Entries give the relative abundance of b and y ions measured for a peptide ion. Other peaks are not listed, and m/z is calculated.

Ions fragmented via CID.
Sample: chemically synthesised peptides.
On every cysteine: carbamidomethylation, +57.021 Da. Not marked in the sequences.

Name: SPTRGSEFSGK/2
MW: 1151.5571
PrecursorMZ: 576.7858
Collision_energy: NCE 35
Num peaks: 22
204.134 29 y2
284.142 1 y5²⁺
291.166 13 y3
327.658 1 y6²⁺
431.706 2 b8²⁺
434.220 1 y8²⁺
438.235 34 y4
442.241 5 b4
475.222 72 b9²⁺
484.743 7 y9²⁺
499.262 6 b5
533.270 14 y10²⁺
567.277 100 y5
586.294 3 b6
654.309 3 y6
711.331 4 y7
715.337 51 b7
862.405 21 b8
867.432 1 y8
949.437 53 b9
968.480 2 y9
1006.459 21 b10

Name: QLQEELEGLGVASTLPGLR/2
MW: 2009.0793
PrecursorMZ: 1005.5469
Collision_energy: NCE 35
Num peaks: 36
345.224 2 y3
370.208 2 b3
442.277 60 y4
485.788 1 y10²⁺
499.251 1 b4
555.361 22 y5
570.840 3 y12²⁺
628.294 7 b5
635.362 3 y13²⁺
656.409 24 y6
691.904 3 y14²⁺
741.378 8 b6
743.441 50 y7
756.425 3 y15²⁺
814.478 63 y8
870.420 70 b7
884.976 8 y17²⁺
913.547 20 y9
927.442 12 b8
941.518 5 y18²⁺
970.568 100 y10
1040.526 28 b9
1083.652 12 y11
1097.547 12 b10
1140.674 49 y12
1196.616 30 b11
1267.653 31 b12
1269.716 16 y13
1354.685 8 b13
1382.800 12 y14
1455.733 8 b14
1511.843 5 y15
1568.817 19 b15
1640.885 3 y16
1768.944 1 y17
1835.975 5 b18

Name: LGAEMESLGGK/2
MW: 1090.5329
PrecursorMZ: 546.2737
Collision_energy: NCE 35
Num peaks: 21
171.113 10 b2
204.134 4 y2
242.150 14 b3
261.156 17 y3
361.181 2 y7²⁺
371.193 22 b4
374.240 9 y4
425.702 1 y8²⁺
461.272 56 y5
489.732 6 y10²⁺
502.233 16 b5
590.314 56 y6
631.276 11 b6
718.308 4 b7
721.355 100 y7
831.392 8 b8
850.398 46 y8
888.413 5 b9
921.435 41 y9
945.435 2 b10
978.456 44 y10

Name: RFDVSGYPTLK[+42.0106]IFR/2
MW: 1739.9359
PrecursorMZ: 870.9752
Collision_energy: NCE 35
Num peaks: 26
304.177 3 b2
322.187 3 y2
419.204 50 b3
435.271 2 y3
458.784 1 y7²⁺
518.272 5 b4
605.377 6 y4
653.843 3 b11²⁺
662.326 6 b6
718.461 3 y5
719.390 1 y12²⁺
792.925 1 y13²⁺
819.509 3 y6
825.389 22 b7
916.561 22 y7
922.442 1 b8
1023.489 6 b9
1079.625 8 y8
1136.646 25 y9
1223.678 27 y10
1306.679 16 b11
1322.747 100 y11
1419.763 11 b12
1437.774 10 y12
1566.832 12 b13
1584.842 16 y13